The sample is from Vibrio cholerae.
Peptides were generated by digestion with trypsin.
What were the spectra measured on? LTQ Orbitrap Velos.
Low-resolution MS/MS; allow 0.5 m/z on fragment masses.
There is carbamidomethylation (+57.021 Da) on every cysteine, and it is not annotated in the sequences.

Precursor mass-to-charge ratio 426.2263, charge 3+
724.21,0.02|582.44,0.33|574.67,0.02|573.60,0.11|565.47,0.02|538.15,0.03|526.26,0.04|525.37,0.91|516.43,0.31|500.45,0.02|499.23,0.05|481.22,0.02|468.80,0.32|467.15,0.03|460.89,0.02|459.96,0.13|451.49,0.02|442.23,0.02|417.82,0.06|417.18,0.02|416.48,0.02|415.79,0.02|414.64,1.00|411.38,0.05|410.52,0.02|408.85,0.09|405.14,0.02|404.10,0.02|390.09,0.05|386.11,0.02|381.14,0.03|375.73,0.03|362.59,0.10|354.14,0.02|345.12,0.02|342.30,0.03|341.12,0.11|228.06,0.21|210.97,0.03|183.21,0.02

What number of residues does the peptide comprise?
12 amino acid residues.

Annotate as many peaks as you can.
210.97: b2-NH3
228.06: b2
341.12: y3 or b3
411.38: y8²⁺
459.96: b9-H2O²⁺ or y9-H2O²⁺
468.80: y9²⁺ or b9²⁺
499.23: y5
525.37: y10²⁺
573.60: y11-H2O²⁺ or y11-NH3²⁺
582.44: y11²⁺

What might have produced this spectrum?
LNIDHNAGTPPK - high